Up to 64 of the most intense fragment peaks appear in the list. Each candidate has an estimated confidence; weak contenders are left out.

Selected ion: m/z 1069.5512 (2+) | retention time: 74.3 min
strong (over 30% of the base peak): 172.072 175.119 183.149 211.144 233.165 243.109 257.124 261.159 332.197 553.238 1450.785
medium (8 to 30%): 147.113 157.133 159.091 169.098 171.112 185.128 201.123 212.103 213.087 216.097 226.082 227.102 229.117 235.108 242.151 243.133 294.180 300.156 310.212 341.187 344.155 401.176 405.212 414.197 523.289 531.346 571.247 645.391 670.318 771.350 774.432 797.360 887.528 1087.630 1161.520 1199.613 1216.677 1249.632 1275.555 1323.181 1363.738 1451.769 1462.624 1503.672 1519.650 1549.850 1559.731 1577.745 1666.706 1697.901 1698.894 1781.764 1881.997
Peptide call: (+57.02)-AQSGSTVSFESLLENGLITK
Probability: 65%
Other candidates: none
Precursor neutral mass: 2137.088 Da
Assigned peaks: 147.113: y1; 257.124: b2; 344.155: b3; 401.176: b4; 414.197: int(LENG); 531.346: y5; 571.247: b6-18; 645.391: y6; 670.318: b7-18; 774.432: y7; 887.528: y8; 1087.630: y10; 1216.677: y11; 1363.738: y12; 1450.785: y13; 1549.850: y14; 1881.997: y18

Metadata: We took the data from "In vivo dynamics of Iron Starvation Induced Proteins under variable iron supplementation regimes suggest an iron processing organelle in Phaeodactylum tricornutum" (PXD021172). Derived from Phaeodactylum tricornutum. Recorded for this sample: material: cells. Digestion was done with trypsin. MS instrument: Q Exactive Plus.